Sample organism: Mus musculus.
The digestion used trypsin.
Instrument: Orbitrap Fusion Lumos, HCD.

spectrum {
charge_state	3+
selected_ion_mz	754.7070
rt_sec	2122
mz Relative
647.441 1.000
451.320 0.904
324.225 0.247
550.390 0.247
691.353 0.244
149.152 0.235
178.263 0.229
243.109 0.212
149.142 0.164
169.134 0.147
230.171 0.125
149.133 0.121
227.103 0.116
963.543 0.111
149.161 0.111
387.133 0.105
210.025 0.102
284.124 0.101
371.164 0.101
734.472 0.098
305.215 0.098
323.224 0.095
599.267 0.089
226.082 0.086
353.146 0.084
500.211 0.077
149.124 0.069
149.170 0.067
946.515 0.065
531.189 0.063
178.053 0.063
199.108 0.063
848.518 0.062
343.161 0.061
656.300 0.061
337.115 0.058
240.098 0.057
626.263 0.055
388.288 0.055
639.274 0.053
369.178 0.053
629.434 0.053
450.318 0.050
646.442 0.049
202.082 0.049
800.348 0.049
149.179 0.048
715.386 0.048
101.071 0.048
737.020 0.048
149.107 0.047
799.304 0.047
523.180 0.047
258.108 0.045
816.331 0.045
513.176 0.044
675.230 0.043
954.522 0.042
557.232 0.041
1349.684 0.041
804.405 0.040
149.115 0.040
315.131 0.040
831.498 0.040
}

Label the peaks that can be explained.
451.32 y1, 550.39 y2, 647.44 y3, 324.23 y3(2+), 734.47 y4, 848.52 y5, 963.54 y6, 243.11 b2, 371.16 b3, 500.21 b4, 557.23 b5, 656.30 b6, 816.33 b7, 629.43 y3-H2O, 946.52 y6-NH3, 226.08 b2-NH3, 639.27 b6-NH3, 799.30 b7-NH3, 199.11 int. PE-CO, 202.08 int. NS, 227.10 int. PE, 240.10 int. QE-H2O, 258.11 int. QE, 284.12 int. PEG, 315.13 int. QEG, 343.16 int. IDN, 387.13 int. C[Carbamidomethyl]PE, 599.27 int. PEGSID, 101.07 Imm-Q, 305.22 intact tag

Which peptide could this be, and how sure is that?
NQQEGVC[Carbamidomethyl]PEGSIDNSPVK[TMTpro]
Confidence in the match: 99%

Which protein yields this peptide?
Serotransferrin (Tf, Q921I1), residues 344 to 361.